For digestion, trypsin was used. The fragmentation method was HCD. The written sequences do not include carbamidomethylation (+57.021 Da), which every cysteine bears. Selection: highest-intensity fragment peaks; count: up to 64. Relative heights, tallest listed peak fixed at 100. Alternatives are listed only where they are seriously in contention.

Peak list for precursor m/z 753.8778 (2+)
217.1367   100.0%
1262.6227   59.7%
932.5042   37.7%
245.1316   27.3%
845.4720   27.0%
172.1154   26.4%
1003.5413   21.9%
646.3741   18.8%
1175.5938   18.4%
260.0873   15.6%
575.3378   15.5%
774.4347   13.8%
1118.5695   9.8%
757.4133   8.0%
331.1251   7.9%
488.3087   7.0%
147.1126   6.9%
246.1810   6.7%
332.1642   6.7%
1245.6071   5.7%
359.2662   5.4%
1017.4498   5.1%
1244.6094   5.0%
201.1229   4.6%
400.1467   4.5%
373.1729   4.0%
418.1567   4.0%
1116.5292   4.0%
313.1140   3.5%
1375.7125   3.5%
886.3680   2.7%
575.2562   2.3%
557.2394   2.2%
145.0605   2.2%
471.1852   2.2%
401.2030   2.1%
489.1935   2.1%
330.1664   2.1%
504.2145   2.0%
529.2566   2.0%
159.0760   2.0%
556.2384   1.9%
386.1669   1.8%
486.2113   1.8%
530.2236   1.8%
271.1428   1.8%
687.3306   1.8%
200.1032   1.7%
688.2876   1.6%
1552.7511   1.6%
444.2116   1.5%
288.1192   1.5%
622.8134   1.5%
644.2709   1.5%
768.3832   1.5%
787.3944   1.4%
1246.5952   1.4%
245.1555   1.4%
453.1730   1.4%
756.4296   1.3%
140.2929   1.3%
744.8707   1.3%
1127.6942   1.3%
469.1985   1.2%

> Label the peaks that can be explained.
147.1126 y1 +K
246.1810 y2 +V
359.2662 y3 +L
488.3087 y4 +E
575.3378 y5 +S
646.3741 y6 +A
774.4347 y7 +Q
845.4720 y8 +A
932.5042 y9 +S
1003.5413 y10 +A
1118.5695 y11 +D
1175.5938 y12 +G
1262.6227 y13 +S
1375.7125 y14 +L
245.1316 b2 +ML
332.1642 b3 +S
504.2145 b5 +GD
756.4296 y7-H2O
757.4133 y7-NH3
1244.6094 y13-H2O
1245.6071 y13-NH3
622.8134 y13-H2O 2+
557.2394 b6-H2O
644.2709 b7-H2O
217.1367 a2
744.8707 parent-H2O 2+
145.0605 SG internal
159.0760 AS internal
200.1032 AQ internal
201.1229 LS internal
260.0873 SGD internal
288.1192 ASE internal
330.1664 SEL internal
331.1251 SGDA internal
373.1729 LSGD internal
401.2030 ASEL internal

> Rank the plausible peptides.
* MLSGDASAQASELVK (confidence 0.99)

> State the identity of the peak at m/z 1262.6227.
Ion: y13. m/z: 1262.6227. Corresponds to the last 13 residues (SGDASAQASELVK), charge 1+.

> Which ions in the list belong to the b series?
b2, b3 and b5.

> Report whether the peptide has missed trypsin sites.
Missed sites: 0.